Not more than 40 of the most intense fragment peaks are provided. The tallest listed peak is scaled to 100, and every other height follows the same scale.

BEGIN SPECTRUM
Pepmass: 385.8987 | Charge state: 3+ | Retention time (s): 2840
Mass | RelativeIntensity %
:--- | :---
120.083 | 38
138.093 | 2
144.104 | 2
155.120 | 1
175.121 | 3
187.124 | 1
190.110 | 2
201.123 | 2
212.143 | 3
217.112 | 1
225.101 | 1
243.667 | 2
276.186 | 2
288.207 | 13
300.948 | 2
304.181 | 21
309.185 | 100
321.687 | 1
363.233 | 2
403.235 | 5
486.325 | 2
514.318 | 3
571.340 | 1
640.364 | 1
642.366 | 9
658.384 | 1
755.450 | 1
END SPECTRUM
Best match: RFPIGS[-18.0106]IDIR
Estimated confidence: 0.80
Competing matches: other, probability 0.20
Measured neutral mass: 1154.674 Da
Assignments: 120.083 immonium F, 304.181 b2, 288.207 y2, 642.366 y6, 403.235 y3, 175.121 y1, 514.318 b4, 486.325 a4, 276.186 a2, 201.123 b3++, 640.364 b6, 321.687 y6++, 571.340 b5, 755.450 y7

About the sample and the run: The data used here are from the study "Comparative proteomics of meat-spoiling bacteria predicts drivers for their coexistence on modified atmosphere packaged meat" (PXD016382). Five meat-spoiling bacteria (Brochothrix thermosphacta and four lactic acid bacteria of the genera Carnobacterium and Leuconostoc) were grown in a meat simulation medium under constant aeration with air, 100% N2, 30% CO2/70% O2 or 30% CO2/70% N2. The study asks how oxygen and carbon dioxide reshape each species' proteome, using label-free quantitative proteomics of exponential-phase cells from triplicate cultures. Sample details: material: bacterial cells; medium: meat simulation medium; time: exponential growth phase. Enzymatic digestion was performed using trypsin. Instrument = Q Exactive HF-X; fragmentation = HCD.